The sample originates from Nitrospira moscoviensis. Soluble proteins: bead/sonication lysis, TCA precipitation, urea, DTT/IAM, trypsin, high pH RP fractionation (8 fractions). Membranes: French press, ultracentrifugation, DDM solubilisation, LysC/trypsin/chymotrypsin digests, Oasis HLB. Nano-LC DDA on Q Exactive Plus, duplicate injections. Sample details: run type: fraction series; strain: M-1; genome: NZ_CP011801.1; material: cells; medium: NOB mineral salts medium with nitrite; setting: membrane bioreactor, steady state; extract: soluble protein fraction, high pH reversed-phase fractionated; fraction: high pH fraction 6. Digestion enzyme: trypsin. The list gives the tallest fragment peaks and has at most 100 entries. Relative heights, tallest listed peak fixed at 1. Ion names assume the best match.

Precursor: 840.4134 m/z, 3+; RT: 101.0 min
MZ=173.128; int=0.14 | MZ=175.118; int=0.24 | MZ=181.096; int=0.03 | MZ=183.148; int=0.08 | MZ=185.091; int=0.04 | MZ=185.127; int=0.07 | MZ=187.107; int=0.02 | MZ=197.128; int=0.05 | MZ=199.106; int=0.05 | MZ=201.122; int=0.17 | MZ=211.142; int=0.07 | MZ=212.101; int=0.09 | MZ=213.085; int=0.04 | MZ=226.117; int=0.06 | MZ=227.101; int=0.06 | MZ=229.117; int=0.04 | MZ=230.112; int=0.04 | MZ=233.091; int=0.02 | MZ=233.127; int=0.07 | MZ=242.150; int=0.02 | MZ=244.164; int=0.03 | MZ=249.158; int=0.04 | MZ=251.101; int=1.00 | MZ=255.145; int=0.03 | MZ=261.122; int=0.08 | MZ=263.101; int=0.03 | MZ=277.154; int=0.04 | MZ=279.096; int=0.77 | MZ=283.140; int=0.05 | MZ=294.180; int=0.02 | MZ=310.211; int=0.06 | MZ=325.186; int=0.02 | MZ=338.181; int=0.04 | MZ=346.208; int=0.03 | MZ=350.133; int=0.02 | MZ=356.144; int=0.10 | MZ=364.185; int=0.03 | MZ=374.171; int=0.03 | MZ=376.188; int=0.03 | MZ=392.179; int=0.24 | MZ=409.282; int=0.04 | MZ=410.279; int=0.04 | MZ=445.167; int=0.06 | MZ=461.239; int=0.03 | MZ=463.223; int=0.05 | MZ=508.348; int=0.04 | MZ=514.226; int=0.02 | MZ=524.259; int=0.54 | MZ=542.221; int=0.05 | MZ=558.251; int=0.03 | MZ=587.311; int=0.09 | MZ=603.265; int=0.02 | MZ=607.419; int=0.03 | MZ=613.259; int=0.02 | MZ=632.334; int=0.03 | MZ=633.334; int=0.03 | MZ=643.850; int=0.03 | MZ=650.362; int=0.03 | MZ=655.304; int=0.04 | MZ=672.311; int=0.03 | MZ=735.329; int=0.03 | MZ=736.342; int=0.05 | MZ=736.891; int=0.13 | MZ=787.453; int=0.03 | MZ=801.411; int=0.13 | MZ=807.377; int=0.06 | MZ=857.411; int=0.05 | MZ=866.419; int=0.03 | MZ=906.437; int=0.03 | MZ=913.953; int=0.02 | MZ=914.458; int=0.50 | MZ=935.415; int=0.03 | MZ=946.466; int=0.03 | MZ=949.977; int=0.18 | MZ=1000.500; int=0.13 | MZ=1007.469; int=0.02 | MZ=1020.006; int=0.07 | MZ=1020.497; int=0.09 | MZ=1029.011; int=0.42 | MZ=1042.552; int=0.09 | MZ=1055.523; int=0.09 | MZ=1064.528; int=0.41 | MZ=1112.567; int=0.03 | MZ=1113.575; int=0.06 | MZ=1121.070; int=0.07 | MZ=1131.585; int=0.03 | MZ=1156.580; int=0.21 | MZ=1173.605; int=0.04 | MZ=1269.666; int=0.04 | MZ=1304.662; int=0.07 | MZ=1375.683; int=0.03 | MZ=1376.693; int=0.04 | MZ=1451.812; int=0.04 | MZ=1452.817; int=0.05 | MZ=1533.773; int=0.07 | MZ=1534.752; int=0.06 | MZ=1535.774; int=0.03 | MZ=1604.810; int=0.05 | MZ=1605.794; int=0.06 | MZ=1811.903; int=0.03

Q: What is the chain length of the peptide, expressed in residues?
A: Residue count: 21.

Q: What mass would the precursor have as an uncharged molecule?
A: Evaluating 3 × (m/z − 1.00728) gives 2518.218 Da.

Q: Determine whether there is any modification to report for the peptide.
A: Nope.

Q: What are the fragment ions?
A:
175.118  y1
183.148  internal IP-28
185.091  internal PD-28
185.127  internal LA
199.106  internal PE-28
211.142  internal IP
212.101  internal AGT-18
213.085  internal PD
227.101  internal PE
230.112  internal AGT
242.150  internal LAG
249.158  internal YL-28
251.101  a2
277.154  internal YL
279.096  b2
338.181  y2
356.144  internal PEE
364.185  a3
374.171  b3-18
392.179  b3
445.167  internal EEW
524.259  y3
542.221  internal PEEW
558.251  internal EEWI
587.311  y9^2
643.850  y10^2
650.362  internal PLRAPD
655.304  internal PEEWI
736.342  y5
736.891  y11^2
801.411  y12^2
807.377  y6
857.411  y13-17^2
914.458  y14^2
949.977  y15^2
1000.500  y16^2
1020.006  y17-18^2
1020.497  y17-17^2
1029.011  y17^2
1055.523  y18-18^2
1064.528  y18^2
1112.567  y19-17^2
1121.070  y19^2
1156.580  y9-17
1173.605  y9
1269.666  y10-17

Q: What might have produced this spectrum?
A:
1) DYLAGTAPEEWIPLRAPDWYR, firm
Apparently also in the isolation window: VPLVVVPTIFDQTTAAEMEEAGAK (3+), giving b2 197.128, b3 310.211, y4 346.208, b4 409.282, b5 508.348, b6 607.419, y7 735.329, y9 935.415